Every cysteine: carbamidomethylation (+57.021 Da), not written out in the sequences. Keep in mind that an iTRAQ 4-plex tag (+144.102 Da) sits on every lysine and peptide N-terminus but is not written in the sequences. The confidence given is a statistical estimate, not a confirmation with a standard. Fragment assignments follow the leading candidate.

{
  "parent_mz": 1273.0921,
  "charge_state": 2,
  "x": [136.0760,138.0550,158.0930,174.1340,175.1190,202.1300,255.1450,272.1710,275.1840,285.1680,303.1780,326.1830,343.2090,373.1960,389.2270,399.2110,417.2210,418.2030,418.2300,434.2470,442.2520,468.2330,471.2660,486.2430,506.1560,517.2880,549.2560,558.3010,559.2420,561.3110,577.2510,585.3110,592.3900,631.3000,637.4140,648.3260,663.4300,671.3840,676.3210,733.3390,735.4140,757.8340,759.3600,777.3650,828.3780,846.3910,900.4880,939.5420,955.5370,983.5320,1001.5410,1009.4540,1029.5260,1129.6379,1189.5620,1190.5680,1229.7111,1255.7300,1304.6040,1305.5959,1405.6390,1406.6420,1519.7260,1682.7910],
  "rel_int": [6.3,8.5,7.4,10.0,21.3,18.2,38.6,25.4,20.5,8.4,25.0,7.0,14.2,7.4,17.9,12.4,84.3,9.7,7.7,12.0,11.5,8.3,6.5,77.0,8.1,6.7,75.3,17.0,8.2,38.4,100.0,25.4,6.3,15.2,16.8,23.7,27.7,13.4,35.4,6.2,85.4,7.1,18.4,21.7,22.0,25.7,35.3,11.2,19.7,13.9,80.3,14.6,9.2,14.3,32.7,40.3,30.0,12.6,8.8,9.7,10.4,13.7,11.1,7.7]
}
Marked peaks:
175.1190 y1 +R
272.1710 y2 +P
343.2090 y3 +A
471.2660 y4 +Q
558.3010 y5 +S
671.3840 y6 +L
900.4880 y8 +TQ
1029.5260 y9 +E
1189.5620 y10 +C
1405.6390 y12 +TD
202.1300 b1 +G
303.1780 b2 +T
417.2210 b3 +N
577.2510 b4 +C
676.3210 b5 +V
777.3650 b6 +T
158.0930 y1-17
255.1450 y2-17
326.1830 y3-17
285.1680 b2-18
399.2110 b3-18
559.2420 b4-18
759.3600 b6-18
846.3910 b7-18
1009.4540 b8-18
174.1340 a1
275.1840 a2
389.2270 a3
549.2560 a4
648.3260 a5
506.1560 int TDCE
136.0760 imm(Y)
1190.5680 y10 iso1
1406.6420 y12 iso1
Interpretation: GTNCVTSYLTDCETQLSQAPR (99%)
Modifications: only the fixed ones; Formula: C101[13C]3H169N30[15N]O39S2; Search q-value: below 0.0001; Species: Mus musculus

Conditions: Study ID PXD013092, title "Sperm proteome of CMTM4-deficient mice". Material from Mus musculus was analysed. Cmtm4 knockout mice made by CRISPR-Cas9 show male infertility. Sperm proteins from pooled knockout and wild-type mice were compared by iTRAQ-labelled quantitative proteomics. Sample conditions: material: sperm; itraq mix: Cmtm4 knockout and wild type. Cleavage enzyme: trypsin. Instrument for these spectra: Q Exactive.